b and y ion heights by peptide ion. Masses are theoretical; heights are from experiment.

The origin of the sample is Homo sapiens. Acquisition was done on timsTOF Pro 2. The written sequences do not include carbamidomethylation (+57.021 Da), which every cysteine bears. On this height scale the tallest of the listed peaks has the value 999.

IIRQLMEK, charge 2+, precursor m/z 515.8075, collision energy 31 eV
276.155	313	y2
383.277	284	b3
407.196	277	y3
511.335	461	b4
520.280	335	y4
624.419	777	b5
648.339	284	y5
755.460	667	b6
804.440	180	y6
884.502	999	b7
917.524	380	y7

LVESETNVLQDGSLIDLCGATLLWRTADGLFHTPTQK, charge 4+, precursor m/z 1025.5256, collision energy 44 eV
213.160	497	b2
275.171	626	y2
342.202	487	b3
429.234	586	b4
429.727	572	y7²⁺
473.272	552	y4
514.780	467	y9²⁺
558.277	393	b5
572.293	403	y10²⁺
574.320	412	y5
659.325	492	b6
736.386	517	y13²⁺
773.368	999	b7
829.426	209	y14²⁺
858.447	418	y7
872.436	949	b8
942.510	209	y16²⁺
971.531	273	y8
985.520	244	b9
993.034	403	y17²⁺
1028.552	467	y9
1057.063	184	y19²⁺
1113.579	383	b10
1137.078	492	y20²⁺
1143.579	249	y10
1193.620	298	y21²⁺
1228.606	403	b11
1251.134	879	y22²⁺
1285.627	60	b12
1307.676	507	y23²⁺
1364.218	249	y24²⁺
1372.659	323	b13
1436.245	313	y26²⁺
1493.758	273	y27²⁺
1557.787	368	y28²⁺
1564.782	428	b29²⁺

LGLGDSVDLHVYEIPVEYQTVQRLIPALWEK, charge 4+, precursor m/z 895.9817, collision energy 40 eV
341.218	480	b4
456.245	464	b5
462.235	316	y3
504.261	168	b10²⁺
553.796	579	b11²⁺
575.319	208	y4
642.346	412	b7
676.906	392	y11²⁺
699.849	316	b13²⁺
727.430	456	y12²⁺
743.409	999	y6
757.373	384	b8
872.991	320	y14²⁺
937.512	927	y15²⁺
987.046	284	y16²⁺
1000.504	324	b18²⁺
1007.516	616	b10
1035.573	543	y17²⁺
1092.115	280	y18²⁺
1106.584	272	b11
1115.057	651	b20²⁺
1156.636	356	y19²⁺
1238.168	464	y20²⁺
1253.736	256	y10
1269.647	36	b12
1398.690	156	b13
1419.755	244	b25²⁺
1511.774	320	b14

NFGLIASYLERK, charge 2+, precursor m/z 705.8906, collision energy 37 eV
262.119	483	b2
319.140	919	b3
432.224	999	b4
432.257	619	y3
545.308	375	b5
545.341	370	y4
616.345	427	b6
708.404	328	y5
795.436	966	y6
866.441	342	b8
866.473	915	y7
979.525	319	b9
979.557	544	y8
1092.641	610	y9
1149.663	375	y10
1296.731	333	y11

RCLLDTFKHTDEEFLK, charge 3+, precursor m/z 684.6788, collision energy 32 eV
509.746	420	y8²⁺
586.306	909	b9²⁺
636.830	682	b10²⁺
658.334	723	b5
665.350	572	y5
694.343	792	b11²⁺
697.851	620	y11²⁺
759.382	999	b6
780.377	586	y6
823.386	620	b13²⁺
881.425	985	y7
896.920	593	b14²⁺
906.450	338	b7
953.462	434	b15²⁺
1018.484	606	y8
1034.545	434	b8
1171.604	496	b9

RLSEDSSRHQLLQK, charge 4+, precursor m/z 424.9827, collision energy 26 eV
270.192	781	b2
275.171	341	y2
357.224	588	b3
466.233	71	b8²⁺
486.267	887	b4
505.299	505	y8²⁺
534.763	999	b9²⁺
548.815	870	y9²⁺
598.792	611	b10²⁺
601.294	676	b5
606.328	529	y10²⁺
655.334	811	b11²⁺
670.849	505	y11²⁺
688.326	223	b6
766.457	370	y6
775.358	535	b7
931.459	282	b8

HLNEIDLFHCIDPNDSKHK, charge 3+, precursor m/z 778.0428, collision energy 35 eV
251.150	593	b2
284.172	685	y2
494.236	697	b4
499.299	598	y4
560.283	679	b9²⁺
607.285	523	y10²⁺
640.298	999	b10²⁺
675.815	587	y11²⁺
696.840	639	b11²⁺
722.347	621	b6
754.354	621	b12²⁺
805.891	517	y13²⁺
825.421	947	y7
835.431	250	b7
863.404	517	y14²⁺
919.946	145	y15²⁺
940.448	633	y8
960.931	494	b16²⁺
982.499	349	b8
984.468	587	y16²⁺
1041.489	505	y17²⁺
1098.031	837	y18²⁺
1213.563	256	y10
1350.622	296	y11

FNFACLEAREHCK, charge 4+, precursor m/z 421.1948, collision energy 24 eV
262.119	621	b2
307.143	918	y2
409.187	146	b3
465.217	686	y7²⁺
521.759	999	y8²⁺
710.827	605	y11²⁺
800.383	545	y6

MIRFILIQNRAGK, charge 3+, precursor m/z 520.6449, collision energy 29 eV
331.196	372	b5²⁺
337.191	339	y6²⁺
387.738	317	b6²⁺
393.733	324	y7²⁺
401.233	227	b3
431.272	265	y4
444.280	227	b7²⁺
450.275	339	y8²⁺
506.817	173	y9²⁺
545.315	552	y5
548.301	412	b4
565.331	339	b9²⁺
580.351	241	y10²⁺
658.401	43	y11²⁺
661.385	528	b5
673.374	893	y6
678.900	268	b11²⁺
707.411	270	b12²⁺
714.944	189	y12²⁺
774.469	999	b6
786.458	476	y7
887.554	244	b7
899.542	161	y8
1012.626	144	y9
1015.612	107	b8

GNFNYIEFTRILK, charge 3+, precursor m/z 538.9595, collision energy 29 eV
373.281	269	y3
453.774	434	y7²⁺
510.316	393	y8²⁺
529.382	247	y4
591.848	999	y9²⁺
596.246	222	b5
630.430	178	y5
648.869	584	y10²⁺
709.330	290	b6
722.403	290	y11²⁺
777.498	553	y6
906.541	306	y7
1019.625	250	y8
1182.688	119	y9

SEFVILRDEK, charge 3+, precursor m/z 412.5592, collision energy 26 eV
217.082	999	b2
276.155	321	y2
436.764	771	y7²⁺
510.298	368	y8²⁺
547.283	456	y4
660.367	865	y5
773.452	461	y6
845.488	502	b7
872.520	391	y7

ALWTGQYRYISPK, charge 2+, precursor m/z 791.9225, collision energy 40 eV
472.255	351	b4
763.446	911	y6
1111.589	538	y9
1139.563	823	b9
1212.637	999	y10
1252.647	571	b10
1339.679	911	b11

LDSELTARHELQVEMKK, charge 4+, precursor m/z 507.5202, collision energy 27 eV
316.150	417	b3
406.248	476	y3
445.193	570	b4
502.776	711	y8²⁺
512.265	488	b9²⁺
535.291	59	y4
576.786	876	b10²⁺
633.328	123	b11²⁺
634.359	288	y5
659.325	999	b6
684.874	981	y11²⁺
697.357	494	b12²⁺
735.398	640	y12²⁺
762.418	599	y6
791.940	752	y13²⁺
856.462	435	y14²⁺
875.502	300	y7
886.463	394	b8
899.978	758	y15²⁺
1004.544	441	y8
1152.564	135	b10

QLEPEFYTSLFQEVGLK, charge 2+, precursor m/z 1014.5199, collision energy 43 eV
371.193	659	b3
597.288	485	b5
744.356	999	b6
820.456	680	y7
907.420	905	b7
933.540	333	y8
1020.572	261	y9
1121.620	449	y10
1284.683	565	y11
1657.847	174	y14